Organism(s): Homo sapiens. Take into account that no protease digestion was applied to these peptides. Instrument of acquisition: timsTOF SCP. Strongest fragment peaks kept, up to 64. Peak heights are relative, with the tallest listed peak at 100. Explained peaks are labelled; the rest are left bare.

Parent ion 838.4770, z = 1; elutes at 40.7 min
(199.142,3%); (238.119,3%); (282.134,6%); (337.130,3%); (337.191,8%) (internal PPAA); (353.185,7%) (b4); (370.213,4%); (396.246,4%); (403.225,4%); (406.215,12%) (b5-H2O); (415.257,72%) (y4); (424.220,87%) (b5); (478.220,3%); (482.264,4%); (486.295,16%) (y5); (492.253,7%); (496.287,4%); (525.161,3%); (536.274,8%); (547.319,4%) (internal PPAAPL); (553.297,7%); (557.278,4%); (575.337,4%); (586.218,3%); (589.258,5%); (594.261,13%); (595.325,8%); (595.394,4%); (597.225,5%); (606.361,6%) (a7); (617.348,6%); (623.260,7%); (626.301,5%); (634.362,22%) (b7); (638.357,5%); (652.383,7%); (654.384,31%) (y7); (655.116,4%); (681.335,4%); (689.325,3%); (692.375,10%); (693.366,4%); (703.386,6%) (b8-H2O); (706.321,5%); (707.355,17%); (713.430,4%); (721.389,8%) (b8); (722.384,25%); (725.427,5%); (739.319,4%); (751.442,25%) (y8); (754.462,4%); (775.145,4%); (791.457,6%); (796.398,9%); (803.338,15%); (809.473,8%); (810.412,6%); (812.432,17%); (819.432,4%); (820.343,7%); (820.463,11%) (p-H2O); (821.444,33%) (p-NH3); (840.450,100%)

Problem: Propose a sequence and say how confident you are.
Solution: SPPAAPLSV, probability 0.99

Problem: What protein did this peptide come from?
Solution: NEDD4-like E3 ubiquitin-protein ligase WWP2 (WWP2, O00308), residues 255 to 263.

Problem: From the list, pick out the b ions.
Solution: b4, b5, b7 and b8.